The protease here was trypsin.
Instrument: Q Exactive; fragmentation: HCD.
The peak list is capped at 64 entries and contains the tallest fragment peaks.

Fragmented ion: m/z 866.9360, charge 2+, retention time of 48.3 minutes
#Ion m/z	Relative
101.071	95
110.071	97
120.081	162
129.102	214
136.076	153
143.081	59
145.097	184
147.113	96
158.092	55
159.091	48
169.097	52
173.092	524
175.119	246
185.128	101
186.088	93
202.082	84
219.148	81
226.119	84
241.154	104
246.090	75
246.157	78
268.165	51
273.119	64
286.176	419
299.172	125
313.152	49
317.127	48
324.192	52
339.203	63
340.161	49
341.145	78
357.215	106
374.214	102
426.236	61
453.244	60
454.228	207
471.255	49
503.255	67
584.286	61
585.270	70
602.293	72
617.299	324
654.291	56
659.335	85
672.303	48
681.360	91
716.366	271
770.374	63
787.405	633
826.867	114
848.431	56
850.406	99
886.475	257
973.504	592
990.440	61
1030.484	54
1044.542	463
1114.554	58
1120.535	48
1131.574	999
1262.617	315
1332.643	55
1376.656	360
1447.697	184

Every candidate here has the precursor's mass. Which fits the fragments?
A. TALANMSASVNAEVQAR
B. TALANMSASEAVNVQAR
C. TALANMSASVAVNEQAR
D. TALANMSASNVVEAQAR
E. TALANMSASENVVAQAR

TALANMSASVAVNEQAR, candidate C.

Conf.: high, 99%
Fragment matches:
Q immonium	101.07
a2	145.10
y1-NH3	158.09
b2	173.09
y1	175.12
internal-AL	185.13
internal-AN	186.09
internal-NM	246.09
y2	246.16
b3-H2O	268.17
b3	286.18
internal-LAN	299.17
internal-ANM	317.13
b4-H2O	339.20
b4	357.22
y3	374.21
b5-H2O	453.24
b5-NH3	454.23
b5	471.26
y4	503.26
b6-H2O	584.29
b6-NH3	585.27
b6	602.29
y5	617.30
b7-NH3	672.30
y6	716.37
y7-NH3	770.37
y7	787.41
y8	886.48
y9	973.50
y10	1044.54
y11-NH3	1114.55
y11	1131.57
y12	1262.62
y13	1376.66
y14	1447.70